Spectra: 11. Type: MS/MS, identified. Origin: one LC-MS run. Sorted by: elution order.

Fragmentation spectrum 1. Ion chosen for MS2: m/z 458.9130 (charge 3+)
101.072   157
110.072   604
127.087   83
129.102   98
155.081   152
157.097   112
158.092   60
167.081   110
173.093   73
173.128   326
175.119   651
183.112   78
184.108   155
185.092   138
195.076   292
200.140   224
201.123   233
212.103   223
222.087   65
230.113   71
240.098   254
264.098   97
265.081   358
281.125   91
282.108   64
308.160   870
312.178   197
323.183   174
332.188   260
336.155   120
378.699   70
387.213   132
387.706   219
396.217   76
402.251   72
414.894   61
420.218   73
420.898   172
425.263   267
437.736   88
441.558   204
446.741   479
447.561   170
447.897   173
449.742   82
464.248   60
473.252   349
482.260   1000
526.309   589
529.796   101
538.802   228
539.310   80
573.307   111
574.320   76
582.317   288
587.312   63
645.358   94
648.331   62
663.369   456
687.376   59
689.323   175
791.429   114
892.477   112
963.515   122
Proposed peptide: NPSIATQHTLHR
Confidence: firm
Alternative assignments: none close
Marked peaks:
101.072   157 = immonium Q
110.072   604 = immonium H
127.087   83 = n/a
129.102   98 = n/a
155.081   152 = int AT-H2O
157.097   112 = int PS-CO
158.092   60 = y1-NH3
167.081   110 = int PS-H2O
173.093   73 = int AT
173.128   326 = int SI-CO
175.119   651 = y1
183.112   78 = int SI-H2O
184.108   155 = a2
185.092   138 = int PS
195.076   292 = b2-NH3
200.140   224 = n/a
201.123   233 = int SI
212.103   223 = b2
222.087   65 = n/a
230.113   71 = int TQ
240.098   254 = n/a
264.098   97 = n/a
265.081   358 = n/a
281.125   91 = b3-H2O
282.108   64 = b3-NH3
308.160   870 = n/a
312.178   197 = y2
323.183   174 = y5-H2O^2+
332.188   260 = y5^2+
336.155   120 = n/a
378.699   70 = n/a
387.213   132 = y6-H2O^2+
387.706   219 = y6-NH3^2+
396.217   76 = y6^2+
402.251   72 = n/a
414.894   61 = n/a
420.218   73 = n/a
420.898   172 = y11^3+
425.263   267 = y3
437.736   88 = y7-H2O^2+
441.558   204 = n/a
446.741   479 = y7^2+
447.561   170 = n/a
447.897   173 = n/a
449.742   82 = n/a
464.248   60 = n/a
473.252   349 = y8-H2O^2+
482.260   1000 = y8^2+
526.309   589 = y4
529.796   101 = y9-H2O^2+
538.802   228 = y9^2+
539.310   80 = n/a
573.307   111 = y10-H2O^2+
574.320   76 = n/a
582.317   288 = y10^2+
587.312   63 = n/a
645.358   94 = y5-H2O
648.331   62 = n/a
663.369   456 = y5
687.376   59 = n/a
689.323   175 = n/a
791.429   114 = y6
892.477   112 = y7
963.515   122 = y8

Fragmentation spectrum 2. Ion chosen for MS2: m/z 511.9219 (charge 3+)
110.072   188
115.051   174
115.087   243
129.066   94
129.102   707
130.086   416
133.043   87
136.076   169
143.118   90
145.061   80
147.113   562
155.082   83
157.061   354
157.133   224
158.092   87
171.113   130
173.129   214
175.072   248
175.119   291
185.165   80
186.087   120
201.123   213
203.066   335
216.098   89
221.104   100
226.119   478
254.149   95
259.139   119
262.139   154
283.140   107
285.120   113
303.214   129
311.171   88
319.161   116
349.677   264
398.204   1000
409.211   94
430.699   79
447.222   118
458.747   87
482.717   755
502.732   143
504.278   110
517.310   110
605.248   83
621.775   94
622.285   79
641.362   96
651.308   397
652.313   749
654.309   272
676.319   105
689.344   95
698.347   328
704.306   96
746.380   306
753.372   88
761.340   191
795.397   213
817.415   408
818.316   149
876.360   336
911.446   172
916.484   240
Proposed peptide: SDSGASIVAGGDVDRK
Confidence: firm
Alternative assignments: none close
Marked peaks:
110.072   188 = n/a
115.051   174 = n/a
115.087   243 = n/a
129.066   94 = n/a
129.102   707 = y1-H2O
130.086   416 = y1-NH3
133.043   87 = n/a
136.076   169 = n/a
143.118   90 = n/a
145.061   80 = n/a
147.113   562 = y1
155.082   83 = n/a
157.061   354 = n/a
157.133   224 = n/a
158.092   87 = n/a
171.113   130 = n/a
173.129   214 = n/a
175.072   248 = a2
175.119   291 = n/a
185.165   80 = n/a
186.087   120 = int AGG
201.123   213 = n/a
203.066   335 = b2
216.098   89 = int SGA
221.104   100 = n/a
226.119   478 = n/a
254.149   95 = n/a
259.139   119 = n/a
262.139   154 = n/a
283.140   107 = n/a
285.120   113 = n/a
303.214   129 = y2
311.171   88 = n/a
319.161   116 = n/a
349.677   264 = n/a
398.204   1000 = n/a
409.211   94 = y8^2+
430.699   79 = n/a
447.222   118 = n/a
458.747   87 = y9^2+
482.717   755 = n/a
502.732   143 = n/a
504.278   110 = n/a
517.310   110 = y4
605.248   83 = n/a
621.775   94 = n/a
622.285   79 = n/a
641.362   96 = n/a
651.308   397 = n/a
652.313   749 = n/a
654.309   272 = n/a
676.319   105 = n/a
689.344   95 = n/a
698.347   328 = n/a
704.306   96 = n/a
746.380   306 = y7
753.372   88 = n/a
761.340   191 = n/a
795.397   213 = n/a
817.415   408 = y8
818.316   149 = n/a
876.360   336 = n/a
911.446   172 = n/a
916.484   240 = y9

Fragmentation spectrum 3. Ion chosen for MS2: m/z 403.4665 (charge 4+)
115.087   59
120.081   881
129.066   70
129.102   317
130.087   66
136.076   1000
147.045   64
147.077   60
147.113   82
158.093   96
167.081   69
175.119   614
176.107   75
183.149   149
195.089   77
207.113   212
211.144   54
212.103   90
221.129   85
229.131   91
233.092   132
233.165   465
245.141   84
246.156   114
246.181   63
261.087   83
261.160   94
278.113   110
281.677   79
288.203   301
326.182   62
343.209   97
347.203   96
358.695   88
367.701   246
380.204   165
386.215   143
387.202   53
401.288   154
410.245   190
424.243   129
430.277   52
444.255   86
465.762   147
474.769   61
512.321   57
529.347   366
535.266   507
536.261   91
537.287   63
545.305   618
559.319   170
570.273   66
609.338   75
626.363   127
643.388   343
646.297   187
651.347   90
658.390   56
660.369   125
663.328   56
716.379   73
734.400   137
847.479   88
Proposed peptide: GKGHPIGSLTQMGTAR
Confidence: firm
Alternative assignments: none close
Marked peaks:
115.087   59 = n/a
120.081   881 = n/a
129.066   70 = n/a
129.102   317 = n/a
130.087   66 = n/a
136.076   1000 = n/a
147.045   64 = n/a
147.077   60 = n/a
147.113   82 = n/a
158.093   96 = y1-NH3
167.081   69 = n/a
175.119   614 = y1
176.107   75 = n/a
183.149   149 = n/a
195.089   77 = n/a
207.113   212 = n/a
211.144   54 = n/a
212.103   90 = n/a
221.129   85 = n/a
229.131   91 = y2-NH3
233.092   132 = n/a
233.165   465 = n/a
245.141   84 = n/a
246.156   114 = y2
246.181   63 = n/a
261.087   83 = n/a
261.160   94 = n/a
278.113   110 = n/a
281.677   79 = n/a
288.203   301 = n/a
326.182   62 = n/a
343.209   97 = n/a
347.203   96 = y3
358.695   88 = b8-H2O^2+
367.701   246 = b8^2+
380.204   165 = b4
386.215   143 = y4-H2O
387.202   53 = y4-NH3
401.288   154 = n/a
410.245   190 = n/a
424.243   129 = b9^2+
430.277   52 = n/a
444.255   86 = n/a
465.762   147 = b10-H2O^2+
474.769   61 = b10^2+
512.321   57 = n/a
529.347   366 = n/a
535.266   507 = y5
536.261   91 = n/a
537.287   63 = n/a
545.305   618 = n/a
559.319   170 = n/a
570.273   66 = n/a
609.338   75 = n/a
626.363   127 = n/a
643.388   343 = n/a
646.297   187 = y6-NH3
651.347   90 = n/a
658.390   56 = n/a
660.369   125 = n/a
663.328   56 = y6
716.379   73 = b8-H2O
734.400   137 = b8
847.479   88 = b9

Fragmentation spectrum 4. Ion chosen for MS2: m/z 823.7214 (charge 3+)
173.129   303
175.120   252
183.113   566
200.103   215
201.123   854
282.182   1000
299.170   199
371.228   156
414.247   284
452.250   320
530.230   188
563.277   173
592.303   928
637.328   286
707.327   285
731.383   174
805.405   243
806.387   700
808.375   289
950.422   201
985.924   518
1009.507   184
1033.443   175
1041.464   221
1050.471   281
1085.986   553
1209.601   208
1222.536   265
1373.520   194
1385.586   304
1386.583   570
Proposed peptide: VTVAQADGDKVYGDQNTDGSSSVR
Confidence: good
Alternative assignments: none close
Marked peaks:
173.129   303 = a2
175.120   252 = y1
183.113   566 = b2-H2O
200.103   215 = int AQ
201.123   854 = b2
282.182   1000 = b3-H2O
299.170   199 = int VAQ
371.228   156 = b4
414.247   284 = n/a
452.250   320 = n/a
530.230   188 = n/a
563.277   173 = n/a
592.303   928 = y6
637.328   286 = n/a
707.327   285 = y7
731.383   174 = n/a
805.405   243 = n/a
806.387   700 = n/a
808.375   289 = y8
950.422   201 = y18^2+
985.924   518 = y19^2+
1009.507   184 = n/a
1033.443   175 = y10-NH3
1041.464   221 = y20-NH3^2+
1050.471   281 = y10
1085.986   553 = n/a
1209.601   208 = n/a
1222.536   265 = y12
1373.520   194 = n/a
1385.586   304 = y13
1386.583   570 = n/a

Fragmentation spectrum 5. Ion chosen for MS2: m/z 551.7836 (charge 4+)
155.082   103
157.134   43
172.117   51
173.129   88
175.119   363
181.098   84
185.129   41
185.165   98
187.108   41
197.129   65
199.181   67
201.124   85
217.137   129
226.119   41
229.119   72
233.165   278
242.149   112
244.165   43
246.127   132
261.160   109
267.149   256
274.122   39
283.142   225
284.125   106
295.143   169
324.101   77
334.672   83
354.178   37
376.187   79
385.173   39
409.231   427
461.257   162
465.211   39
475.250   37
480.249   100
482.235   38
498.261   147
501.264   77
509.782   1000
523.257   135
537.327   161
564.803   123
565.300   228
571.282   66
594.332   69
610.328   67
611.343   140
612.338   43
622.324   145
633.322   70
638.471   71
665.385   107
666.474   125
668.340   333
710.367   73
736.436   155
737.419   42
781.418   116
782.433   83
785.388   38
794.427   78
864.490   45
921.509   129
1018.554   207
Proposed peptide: FFLDVYC(+57.02)LQPGQAQKPHR
Confidence: firm
Alternative assignments: none close
Marked peaks:
155.082   103 = int PG
157.134   43 = n/a
172.117   51 = n/a
173.129   88 = n/a
175.119   363 = y1
181.098   84 = n/a
185.129   41 = n/a
185.165   98 = n/a
187.108   41 = n/a
197.129   65 = n/a
199.181   67 = n/a
201.124   85 = int LD-CO
217.137   129 = n/a
226.119   41 = int QP
229.119   72 = int LD
233.165   278 = int FL-CO
242.149   112 = int LQ
244.165   43 = n/a
246.127   132 = int C(+57.02)L-CO
261.160   109 = int FL
267.149   256 = a2
274.122   39 = int C(+57.02)L
283.142   225 = int QPG
284.125   106 = n/a
295.143   169 = b2
324.101   77 = int YC(+57.02)
334.672   83 = n/a
354.178   37 = int PGQA
376.187   79 = int FLD
385.173   39 = n/a
409.231   427 = y3
461.257   162 = y8^2+
465.211   39 = n/a
475.250   37 = n/a
480.249   100 = n/a
482.235   38 = int PGQAQ
498.261   147 = n/a
501.264   77 = y9-NH3^2+
509.782   1000 = y9^2+
523.257   135 = b4
537.327   161 = y4
564.803   123 = n/a
565.300   228 = y10-NH3^2+
571.282   66 = n/a
594.332   69 = a5
610.328   67 = int PGQAQK
611.343   140 = n/a
612.338   43 = n/a
622.324   145 = b5
633.322   70 = n/a
638.471   71 = n/a
665.385   107 = y5
666.474   125 = n/a
668.340   333 = n/a
710.367   73 = y12^2+
736.436   155 = n/a
737.419   42 = n/a
781.418   116 = n/a
782.433   83 = n/a
785.388   38 = b6
794.427   78 = n/a
864.490   45 = y7
921.509   129 = y8
1018.554   207 = y9

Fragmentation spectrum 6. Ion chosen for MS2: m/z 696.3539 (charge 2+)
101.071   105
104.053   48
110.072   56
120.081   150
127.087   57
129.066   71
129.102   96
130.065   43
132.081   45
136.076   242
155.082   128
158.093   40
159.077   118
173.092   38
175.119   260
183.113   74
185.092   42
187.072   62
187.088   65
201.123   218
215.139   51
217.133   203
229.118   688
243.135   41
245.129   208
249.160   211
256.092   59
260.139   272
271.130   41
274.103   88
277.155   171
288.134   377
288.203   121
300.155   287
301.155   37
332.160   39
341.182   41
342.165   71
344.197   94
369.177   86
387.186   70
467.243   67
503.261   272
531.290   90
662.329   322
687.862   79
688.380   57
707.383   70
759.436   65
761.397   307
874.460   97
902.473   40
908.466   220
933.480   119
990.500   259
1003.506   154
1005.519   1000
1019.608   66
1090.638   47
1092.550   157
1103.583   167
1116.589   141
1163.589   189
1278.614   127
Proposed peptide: IDASPFVMNELR
Confidence: firm
Alternative assignments: none close
Marked peaks:
101.071   105 = n/a
104.053   48 = immonium M
110.072   56 = n/a
120.081   150 = immonium F
127.087   57 = n/a
129.066   71 = n/a
129.102   96 = n/a
130.065   43 = n/a
132.081   45 = n/a
136.076   242 = n/a
155.082   128 = n/a
158.093   40 = y1-NH3
159.077   118 = int AS
173.092   38 = n/a
175.119   260 = y1
183.113   74 = n/a
185.092   42 = int SP
187.072   62 = int DA
187.088   65 = n/a
201.123   218 = a2
215.139   51 = int EL-CO
217.133   203 = int PF-CO
229.118   688 = b2
243.135   41 = int EL
245.129   208 = int PF
249.160   211 = n/a
256.092   59 = int DAS-H2O
260.139   272 = n/a
271.130   41 = n/a
274.103   88 = int DAS
277.155   171 = n/a
288.134   377 = n/a
288.203   121 = y2
300.155   287 = b3
301.155   37 = n/a
332.160   39 = int SPF
341.182   41 = n/a
342.165   71 = n/a
344.197   94 = int PFV
369.177   86 = b4-H2O
387.186   70 = b4
467.243   67 = n/a
503.261   272 = y8^2+
531.290   90 = y4
662.329   322 = y5
687.862   79 = n/a
688.380   57 = n/a
707.383   70 = n/a
759.436   65 = n/a
761.397   307 = y6
874.460   97 = n/a
902.473   40 = n/a
908.466   220 = y7
933.480   119 = n/a
990.500   259 = n/a
1003.506   154 = n/a
1005.519   1000 = y8
1019.608   66 = n/a
1090.638   47 = n/a
1092.550   157 = y9
1103.583   167 = n/a
1116.589   141 = n/a
1163.589   189 = y10
1278.614   127 = y11
Looks chimeric with: YLIEDAELTIGR [z=2] - 277.155 (b2) | 759.436 (y7) | 874.460 (y8) | 1003.506 (y9) | 1116.589 (y10)

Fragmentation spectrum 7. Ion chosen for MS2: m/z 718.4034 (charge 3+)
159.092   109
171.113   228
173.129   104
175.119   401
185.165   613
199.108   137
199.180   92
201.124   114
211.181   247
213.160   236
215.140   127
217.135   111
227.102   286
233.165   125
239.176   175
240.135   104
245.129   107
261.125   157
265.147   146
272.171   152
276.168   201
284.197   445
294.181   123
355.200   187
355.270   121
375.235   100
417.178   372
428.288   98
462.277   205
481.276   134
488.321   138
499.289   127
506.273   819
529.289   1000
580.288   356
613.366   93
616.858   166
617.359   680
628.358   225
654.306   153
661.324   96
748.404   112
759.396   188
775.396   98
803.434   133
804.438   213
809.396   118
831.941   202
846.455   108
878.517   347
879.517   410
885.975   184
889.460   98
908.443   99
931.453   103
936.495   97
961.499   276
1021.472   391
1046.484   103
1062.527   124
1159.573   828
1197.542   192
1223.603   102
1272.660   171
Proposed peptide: LGLVGAGVTILPPDKTDPSFR
Confidence: good
Alternative assignments: none close
Marked peaks:
159.092   109 = n/a
171.113   228 = b2
173.129   104 = n/a
175.119   401 = y1
185.165   613 = n/a
199.108   137 = n/a
199.180   92 = n/a
201.124   114 = n/a
211.181   247 = n/a
213.160   236 = n/a
215.140   127 = n/a
217.135   111 = n/a
227.102   286 = n/a
233.165   125 = n/a
239.176   175 = n/a
240.135   104 = n/a
245.129   107 = y4-NH3^2+
261.125   157 = n/a
265.147   146 = n/a
272.171   152 = n/a
276.168   201 = n/a
284.197   445 = b3
294.181   123 = n/a
355.200   187 = n/a
355.270   121 = n/a
375.235   100 = n/a
417.178   372 = n/a
428.288   98 = n/a
462.277   205 = n/a
481.276   134 = n/a
488.321   138 = n/a
499.289   127 = n/a
506.273   819 = y4
529.289   1000 = n/a
580.288   356 = y10^2+
613.366   93 = n/a
616.858   166 = n/a
617.359   680 = n/a
628.358   225 = n/a
654.306   153 = int PPDKTD
661.324   96 = n/a
748.404   112 = n/a
759.396   188 = n/a
775.396   98 = n/a
803.434   133 = n/a
804.438   213 = n/a
809.396   118 = n/a
831.941   202 = n/a
846.455   108 = n/a
878.517   347 = n/a
879.517   410 = n/a
885.975   184 = y17^2+
889.460   98 = n/a
908.443   99 = n/a
931.453   103 = n/a
936.495   97 = n/a
961.499   276 = n/a
1021.472   391 = n/a
1046.484   103 = n/a
1062.527   124 = y9
1159.573   828 = y10
1197.542   192 = n/a
1223.603   102 = n/a
1272.660   171 = y11
Looks chimeric with: VKDNPEAMAQLGVAHATVQC(+57.02)MELLSR [z=4] - 375.235 (y3) | 488.321 (y4) | 617.359 (y5) | 748.404 (y6)

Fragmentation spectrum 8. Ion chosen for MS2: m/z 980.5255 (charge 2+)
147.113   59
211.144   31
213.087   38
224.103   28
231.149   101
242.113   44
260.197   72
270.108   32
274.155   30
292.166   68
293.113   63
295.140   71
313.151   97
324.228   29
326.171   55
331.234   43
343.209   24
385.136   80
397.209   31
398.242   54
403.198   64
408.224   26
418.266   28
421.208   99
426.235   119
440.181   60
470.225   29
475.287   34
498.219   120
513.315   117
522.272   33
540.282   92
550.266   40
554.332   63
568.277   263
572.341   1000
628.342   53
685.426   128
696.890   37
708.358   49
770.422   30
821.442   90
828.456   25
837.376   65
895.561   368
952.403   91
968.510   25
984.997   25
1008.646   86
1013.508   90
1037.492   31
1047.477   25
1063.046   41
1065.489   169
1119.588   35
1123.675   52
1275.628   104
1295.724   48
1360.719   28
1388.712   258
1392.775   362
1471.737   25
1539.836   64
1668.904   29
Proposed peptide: KYEFPGDDIPIIPGSALK
Confidence: firm
Alternative assignments: none close
Marked peaks:
147.113   59 = y1
211.144   31 = int IP
213.087   38 = n/a
224.103   28 = int PGS-H2O
231.149   101 = n/a
242.113   44 = int PGS
260.197   72 = y2
270.108   32 = int PGD
274.155   30 = b2-H2O
292.166   68 = b2
293.113   63 = int YE
295.140   71 = n/a
313.151   97 = int PGSA
324.228   29 = int IPI
326.171   55 = int DIP
331.234   43 = y3
343.209   24 = n/a
385.136   80 = int PGDD
397.209   31 = n/a
398.242   54 = n/a
403.198   64 = b3-H2O
408.224   26 = n/a
418.266   28 = y4
421.208   99 = b3
426.235   119 = int PGSAL
440.181   60 = int YEF
470.225   29 = n/a
475.287   34 = y5
498.219   120 = int PGDDI
513.315   117 = n/a
522.272   33 = n/a
540.282   92 = a4
550.266   40 = b4-H2O
554.332   63 = y6-H2O
568.277   263 = b4
572.341   1000 = y6
628.342   53 = n/a
685.426   128 = y7
696.890   37 = y14^2+
708.358   49 = n/a
770.422   30 = y15^2+
821.442   90 = n/a
828.456   25 = n/a
837.376   65 = b7
895.561   368 = y9
952.403   91 = b8
968.510   25 = n/a
984.997   25 = n/a
1008.646   86 = y10
1013.508   90 = n/a
1037.492   31 = a9
1047.477   25 = b9-H2O
1063.046   41 = n/a
1065.489   169 = b9
1119.588   35 = n/a
1123.675   52 = y11
1275.628   104 = b11
1295.724   48 = y13
1360.719   28 = a12
1388.712   258 = b12
1392.775   362 = y14
1471.737   25 = n/a
1539.836   64 = y15
1668.904   29 = n/a

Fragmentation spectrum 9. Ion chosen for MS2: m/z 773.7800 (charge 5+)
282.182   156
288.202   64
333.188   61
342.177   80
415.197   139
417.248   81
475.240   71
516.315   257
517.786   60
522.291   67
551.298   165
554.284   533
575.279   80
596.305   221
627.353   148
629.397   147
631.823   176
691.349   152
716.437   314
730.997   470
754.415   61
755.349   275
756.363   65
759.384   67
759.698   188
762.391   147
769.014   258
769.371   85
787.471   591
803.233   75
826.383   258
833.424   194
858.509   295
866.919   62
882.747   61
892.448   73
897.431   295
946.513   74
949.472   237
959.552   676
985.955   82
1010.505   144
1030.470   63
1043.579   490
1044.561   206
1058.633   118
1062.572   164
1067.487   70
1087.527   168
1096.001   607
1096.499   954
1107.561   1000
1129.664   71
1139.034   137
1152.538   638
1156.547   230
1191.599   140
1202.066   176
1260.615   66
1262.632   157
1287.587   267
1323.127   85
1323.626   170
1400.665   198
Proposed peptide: GKGGSMHIFDIEHHFYGGYGIVGGQIPLAAGM(+15.99)AFASR
Confidence: good
Alternative assignments: none close
Marked peaks:
282.182   156 = int PLA
288.202   64 = n/a
333.188   61 = y3
342.177   80 = int VGGQ
415.197   139 = n/a
417.248   81 = n/a
475.240   71 = n/a
516.315   257 = n/a
517.786   60 = n/a
522.291   67 = n/a
551.298   165 = y5
554.284   533 = y11^2+
575.279   80 = n/a
596.305   221 = n/a
627.353   148 = n/a
629.397   147 = n/a
631.823   176 = n/a
691.349   152 = y7-CH4SO
716.437   314 = n/a
730.997   470 = b20^3+
754.415   61 = n/a
755.349   275 = y7
756.363   65 = n/a
759.384   67 = n/a
759.698   188 = n/a
762.391   147 = y8-CH4SO
769.014   258 = n/a
769.371   85 = n/a
787.471   591 = n/a
803.233   75 = n/a
826.383   258 = y8
833.424   194 = y9-CH4SO
858.509   295 = n/a
866.919   62 = n/a
882.747   61 = n/a
892.448   73 = n/a
897.431   295 = y9
946.513   74 = y10-CH4SO
949.472   237 = n/a
959.552   676 = n/a
985.955   82 = b18^2+
1010.505   144 = y10
1030.470   63 = b10
1043.579   490 = n/a
1044.561   206 = n/a
1058.633   118 = n/a
1062.572   164 = n/a
1067.487   70 = b19^2+
1087.527   168 = n/a
1096.001   607 = b20^2+
1096.499   954 = b20^2+ isotope
1107.561   1000 = y11
1129.664   71 = n/a
1139.034   137 = n/a
1152.538   638 = b21^2+
1156.547   230 = n/a
1191.599   140 = n/a
1202.066   176 = b22^2+
1260.615   66 = n/a
1262.632   157 = n/a
1287.587   267 = n/a
1323.127   85 = b25^2+
1323.626   170 = b25^2+ isotope
1400.665   198 = n/a
Looks chimeric with: IVHIDGEQGIEAVTAASLVEIR [z=3] - 288.202 (y2) | 417.248 (y3) | 516.315 (y4) | 629.397 (y5) | 787.471 (y7) | 858.509 (y8) | 892.448 (b8) | 949.472 (b9) | 959.552 (y9) | 1129.664 (y11) | 1191.599 (b11) | 1262.632 (b12)

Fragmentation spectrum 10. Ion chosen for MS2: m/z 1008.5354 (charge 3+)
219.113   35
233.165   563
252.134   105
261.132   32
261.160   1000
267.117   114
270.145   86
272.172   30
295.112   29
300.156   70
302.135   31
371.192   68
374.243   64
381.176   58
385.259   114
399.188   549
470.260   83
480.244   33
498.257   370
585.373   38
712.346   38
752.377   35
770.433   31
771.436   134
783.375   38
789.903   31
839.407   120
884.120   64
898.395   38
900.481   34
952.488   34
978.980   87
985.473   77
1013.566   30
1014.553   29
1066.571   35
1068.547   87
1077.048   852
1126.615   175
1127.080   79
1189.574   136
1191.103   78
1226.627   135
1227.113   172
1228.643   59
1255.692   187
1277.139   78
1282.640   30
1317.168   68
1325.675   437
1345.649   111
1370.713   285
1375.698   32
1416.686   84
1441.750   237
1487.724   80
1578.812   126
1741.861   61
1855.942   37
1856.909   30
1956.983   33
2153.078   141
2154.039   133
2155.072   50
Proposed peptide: FLIPTAEVPVTNYHADEILEGESLPIR
Confidence: good
Alternative assignments: none close
Marked peaks:
219.113   35 = n/a
233.165   563 = a2
252.134   105 = int PTA-H2O
261.132   32 = n/a
261.160   1000 = b2
267.117   114 = n/a
270.145   86 = int PTA
272.172   30 = n/a
295.112   29 = n/a
300.156   70 = int AEV
302.135   31 = int TAE
371.192   68 = n/a
374.243   64 = b3
381.176   58 = n/a
385.259   114 = y3
399.188   549 = int PTAE
470.260   83 = n/a
480.244   33 = n/a
498.257   370 = int PTAEV
585.373   38 = y5
712.346   38 = int PVTNYH
752.377   35 = n/a
770.433   31 = n/a
771.436   134 = y7
783.375   38 = n/a
789.903   31 = y14^2+
839.407   120 = n/a
884.120   64 = y24^3+
898.395   38 = n/a
900.481   34 = y8
952.488   34 = n/a
978.980   87 = y17^2+
985.473   77 = n/a
1013.566   30 = y9
1014.553   29 = n/a
1066.571   35 = n/a
1068.547   87 = y19-NH3^2+
1077.048   852 = y19^2+
1126.615   175 = n/a
1127.080   79 = b20^2+
1189.574   136 = n/a
1191.103   78 = y21^2+
1226.627   135 = y22^2+
1227.113   172 = n/a
1228.643   59 = n/a
1255.692   187 = y11
1277.139   78 = y23^2+
1282.640   30 = n/a
1317.168   68 = y24-NH3^2+
1325.675   437 = y24^2+
1345.649   111 = n/a
1370.713   285 = y12
1375.698   32 = n/a
1416.686   84 = n/a
1441.750   237 = y13
1487.724   80 = n/a
1578.812   126 = y14
1741.861   61 = y15
1855.942   37 = y16
1856.909   30 = n/a
1956.983   33 = y17
2153.078   141 = y19
2154.039   133 = n/a
2155.072   50 = n/a

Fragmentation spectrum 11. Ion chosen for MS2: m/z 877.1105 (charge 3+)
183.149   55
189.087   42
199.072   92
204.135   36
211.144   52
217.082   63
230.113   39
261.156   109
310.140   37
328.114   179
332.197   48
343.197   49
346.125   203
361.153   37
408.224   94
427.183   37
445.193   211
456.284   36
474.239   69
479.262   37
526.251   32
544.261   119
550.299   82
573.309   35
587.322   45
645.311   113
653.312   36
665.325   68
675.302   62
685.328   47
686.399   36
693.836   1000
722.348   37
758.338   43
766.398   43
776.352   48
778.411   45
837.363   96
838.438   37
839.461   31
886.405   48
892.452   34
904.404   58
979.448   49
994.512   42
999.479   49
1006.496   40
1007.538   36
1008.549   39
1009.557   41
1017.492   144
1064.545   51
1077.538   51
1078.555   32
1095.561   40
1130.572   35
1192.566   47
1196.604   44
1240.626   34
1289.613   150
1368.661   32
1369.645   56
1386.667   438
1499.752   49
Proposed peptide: DTEVVMTQLILPPDANNLDAAFGGK
Confidence: firm
Alternative assignments: none close
Marked peaks:
183.149   55 = int LP-CO
189.087   42 = a2
199.072   92 = b2-H2O
204.135   36 = y2
211.144   52 = int LP
217.082   63 = b2
230.113   39 = int TQ
261.156   109 = y3
310.140   37 = int PPD
328.114   179 = b3-H2O
332.197   48 = n/a
343.197   49 = int TQL
346.125   203 = b3
361.153   37 = int MTQ
408.224   94 = y4
427.183   37 = b4-H2O
445.193   211 = b4
456.284   36 = int TQLI
474.239   69 = int MTQL
479.262   37 = y5
526.251   32 = b5-H2O
544.261   119 = b5
550.299   82 = y6
573.309   35 = n/a
587.322   45 = n/a
645.311   113 = y13^2+
653.312   36 = n/a
665.325   68 = y7
675.302   62 = b6
685.328   47 = y14-NH3^2+
686.399   36 = n/a
693.836   1000 = y14^2+
722.348   37 = n/a
758.338   43 = b7-H2O
766.398   43 = n/a
776.352   48 = b7
778.411   45 = y8
837.363   96 = n/a
838.438   37 = n/a
839.461   31 = n/a
886.405   48 = b8-H2O
892.452   34 = y9
904.404   58 = b8
979.448   49 = n/a
994.512   42 = n/a
999.479   49 = b9-H2O
1006.496   40 = y10
1007.538   36 = n/a
1008.549   39 = n/a
1009.557   41 = n/a
1017.492   144 = b9
1064.545   51 = n/a
1077.538   51 = y11
1078.555   32 = n/a
1095.561   40 = n/a
1130.572   35 = b10
1192.566   47 = y12
1196.604   44 = n/a
1240.626   34 = n/a
1289.613   150 = y13
1368.661   32 = y14-H2O
1369.645   56 = y14-NH3
1386.667   438 = y14
1499.752   49 = y15

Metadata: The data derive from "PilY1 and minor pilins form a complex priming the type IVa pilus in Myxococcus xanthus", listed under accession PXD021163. The sample was prepared from Myxococcus xanthus DK 1622. Recorded for this sample: strain: DK1622 derivative. The proteins underwent trypsin digestion. Spectra from Q Exactive.